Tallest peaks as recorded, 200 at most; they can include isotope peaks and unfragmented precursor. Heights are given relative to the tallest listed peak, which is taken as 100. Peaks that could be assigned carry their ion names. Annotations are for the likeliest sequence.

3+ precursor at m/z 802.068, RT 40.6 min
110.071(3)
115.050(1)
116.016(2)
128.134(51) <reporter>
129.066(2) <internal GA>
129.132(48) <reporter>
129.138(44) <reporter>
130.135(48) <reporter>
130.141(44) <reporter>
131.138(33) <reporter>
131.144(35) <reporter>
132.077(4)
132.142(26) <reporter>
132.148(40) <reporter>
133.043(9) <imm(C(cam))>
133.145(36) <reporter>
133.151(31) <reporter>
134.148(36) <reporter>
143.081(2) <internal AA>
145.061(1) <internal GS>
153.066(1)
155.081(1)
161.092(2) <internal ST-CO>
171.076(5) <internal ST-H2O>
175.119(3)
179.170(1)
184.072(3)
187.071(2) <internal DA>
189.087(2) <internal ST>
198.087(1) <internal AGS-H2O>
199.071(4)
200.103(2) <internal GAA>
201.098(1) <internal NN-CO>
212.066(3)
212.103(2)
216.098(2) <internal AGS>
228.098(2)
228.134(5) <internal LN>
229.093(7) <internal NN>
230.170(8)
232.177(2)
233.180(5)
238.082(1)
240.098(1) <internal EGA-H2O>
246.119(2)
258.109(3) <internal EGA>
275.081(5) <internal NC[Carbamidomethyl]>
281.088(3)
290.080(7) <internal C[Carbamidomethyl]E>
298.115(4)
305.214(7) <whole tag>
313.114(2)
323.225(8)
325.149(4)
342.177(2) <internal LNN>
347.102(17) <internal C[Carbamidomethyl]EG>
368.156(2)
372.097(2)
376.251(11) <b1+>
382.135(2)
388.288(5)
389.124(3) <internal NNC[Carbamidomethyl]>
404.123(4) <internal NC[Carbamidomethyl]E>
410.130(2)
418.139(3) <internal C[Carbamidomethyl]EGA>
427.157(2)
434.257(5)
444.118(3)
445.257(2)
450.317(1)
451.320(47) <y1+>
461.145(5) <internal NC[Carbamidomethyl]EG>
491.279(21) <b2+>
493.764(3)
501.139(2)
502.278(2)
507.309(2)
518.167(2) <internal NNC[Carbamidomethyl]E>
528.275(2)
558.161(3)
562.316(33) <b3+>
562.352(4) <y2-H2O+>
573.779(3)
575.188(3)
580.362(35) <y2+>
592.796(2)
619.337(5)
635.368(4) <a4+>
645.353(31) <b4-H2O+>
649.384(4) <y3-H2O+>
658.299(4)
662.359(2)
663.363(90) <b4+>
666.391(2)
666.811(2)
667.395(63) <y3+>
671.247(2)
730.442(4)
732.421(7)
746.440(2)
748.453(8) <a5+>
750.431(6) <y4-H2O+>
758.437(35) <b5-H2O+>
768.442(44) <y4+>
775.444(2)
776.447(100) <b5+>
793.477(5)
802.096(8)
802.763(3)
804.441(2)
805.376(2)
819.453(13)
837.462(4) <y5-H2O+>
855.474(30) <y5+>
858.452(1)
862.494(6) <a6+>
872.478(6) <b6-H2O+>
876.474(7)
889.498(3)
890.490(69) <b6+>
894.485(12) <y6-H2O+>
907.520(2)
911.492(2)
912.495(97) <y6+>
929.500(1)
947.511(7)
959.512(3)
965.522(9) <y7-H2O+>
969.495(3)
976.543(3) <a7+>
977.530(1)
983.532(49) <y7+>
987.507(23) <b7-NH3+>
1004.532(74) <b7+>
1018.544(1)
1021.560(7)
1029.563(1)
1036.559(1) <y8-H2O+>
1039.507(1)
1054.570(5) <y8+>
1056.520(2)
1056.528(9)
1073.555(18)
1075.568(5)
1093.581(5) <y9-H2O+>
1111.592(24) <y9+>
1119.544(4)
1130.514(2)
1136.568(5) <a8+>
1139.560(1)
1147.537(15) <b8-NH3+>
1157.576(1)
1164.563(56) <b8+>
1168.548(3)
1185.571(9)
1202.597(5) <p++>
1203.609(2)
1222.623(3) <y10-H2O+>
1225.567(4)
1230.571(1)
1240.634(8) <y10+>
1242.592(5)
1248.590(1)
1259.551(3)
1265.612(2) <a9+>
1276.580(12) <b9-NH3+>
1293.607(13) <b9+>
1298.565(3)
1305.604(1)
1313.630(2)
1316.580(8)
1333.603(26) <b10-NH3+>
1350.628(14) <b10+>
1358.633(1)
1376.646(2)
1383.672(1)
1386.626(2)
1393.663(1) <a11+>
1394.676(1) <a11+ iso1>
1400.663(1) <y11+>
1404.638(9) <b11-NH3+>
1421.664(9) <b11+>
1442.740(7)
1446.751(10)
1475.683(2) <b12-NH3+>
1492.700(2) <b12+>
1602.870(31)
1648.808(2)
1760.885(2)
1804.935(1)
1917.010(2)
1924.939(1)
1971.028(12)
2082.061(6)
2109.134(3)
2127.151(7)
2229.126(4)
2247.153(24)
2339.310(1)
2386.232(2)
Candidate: [TMTpro]-ADATLNNC[Carbamidomethyl]EGAAGSTSEK[TMTpro]
Conf.: 0.99
PTMs: a TMTpro tag on the N-terminus, carbamidomethylation on C8 and a TMTpro tag on K18 | Elemental formula: C85[13C]14H164N24[15N]4O38S | Calculated monoisotopic mass: 2403.1833 Da | Cleavages seen: 17 of 17 | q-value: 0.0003 | Protein: AN1-type zinc finger protein 5 (Zfand5, B5DF11) | Residues: 69-86 | Species: Rattus norvegicus | Observed mass: 2403.182 Da

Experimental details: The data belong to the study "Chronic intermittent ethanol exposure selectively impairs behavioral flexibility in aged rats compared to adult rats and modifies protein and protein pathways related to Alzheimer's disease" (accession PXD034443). Material from Rattus norvegicus was analysed. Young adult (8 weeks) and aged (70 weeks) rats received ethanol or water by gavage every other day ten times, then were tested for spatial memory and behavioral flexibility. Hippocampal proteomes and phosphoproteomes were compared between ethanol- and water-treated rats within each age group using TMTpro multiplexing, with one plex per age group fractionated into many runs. Experimental condition: material: hippocampus; time: aged (70 weeks old at start); tmt mix: ethanol gavage and water gavage rats; fraction: 15. The protease here was trypsin. The instrument in this experiment was Q Exactive HF.